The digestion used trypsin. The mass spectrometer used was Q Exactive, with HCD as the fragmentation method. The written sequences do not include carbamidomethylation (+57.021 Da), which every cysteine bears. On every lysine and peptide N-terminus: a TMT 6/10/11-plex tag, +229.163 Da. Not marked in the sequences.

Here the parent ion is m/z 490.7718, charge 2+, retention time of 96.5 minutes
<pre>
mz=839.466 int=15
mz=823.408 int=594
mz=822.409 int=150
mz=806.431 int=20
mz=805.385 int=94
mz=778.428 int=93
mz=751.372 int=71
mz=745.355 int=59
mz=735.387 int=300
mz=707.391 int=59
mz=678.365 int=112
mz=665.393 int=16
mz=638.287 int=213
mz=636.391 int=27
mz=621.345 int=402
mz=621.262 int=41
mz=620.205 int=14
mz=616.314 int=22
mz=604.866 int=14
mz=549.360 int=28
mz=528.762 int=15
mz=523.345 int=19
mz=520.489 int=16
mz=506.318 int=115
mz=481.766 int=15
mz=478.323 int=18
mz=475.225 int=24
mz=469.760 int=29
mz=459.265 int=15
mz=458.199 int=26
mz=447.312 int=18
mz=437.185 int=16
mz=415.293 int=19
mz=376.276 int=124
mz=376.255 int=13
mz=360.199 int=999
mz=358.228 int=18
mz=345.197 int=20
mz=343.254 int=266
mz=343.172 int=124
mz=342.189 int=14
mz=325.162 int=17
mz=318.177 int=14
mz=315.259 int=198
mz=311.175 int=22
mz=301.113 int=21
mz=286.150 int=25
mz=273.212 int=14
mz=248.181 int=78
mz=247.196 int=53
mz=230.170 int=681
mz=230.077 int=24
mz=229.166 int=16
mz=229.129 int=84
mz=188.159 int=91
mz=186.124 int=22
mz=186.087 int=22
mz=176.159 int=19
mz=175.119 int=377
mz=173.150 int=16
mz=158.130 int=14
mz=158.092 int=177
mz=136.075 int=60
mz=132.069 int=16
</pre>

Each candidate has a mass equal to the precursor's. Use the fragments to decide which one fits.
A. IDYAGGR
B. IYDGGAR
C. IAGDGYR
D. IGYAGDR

Answer: B
Matching the b and y ions to the spectrum gives 6 for A, 10 for B, 4 for C and 4 for D.

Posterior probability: 99%
Labelled peaks:
360.199	y4+
230.170	intact tag
621.345	b3+
175.119	y1+
735.387	b5+
343.254	b1+
638.287	y6+
315.259	a1+
158.092	y1-NH3+
343.172	y4-NH3+
506.318	b2+
678.365	b4+
778.428	a6+
229.129	y2-NH3+
136.075	Imm-Y
707.391	a5+
621.262	y6-NH3+
458.199	y5-NH3+
286.150	y3-NH3+
230.077	internal DGG
475.225	y5+
186.087	internal GGA
301.113	internal DGGA
806.431	b6+
478.323	a2+
481.766	parent-H2O++
342.189	y4-H2O+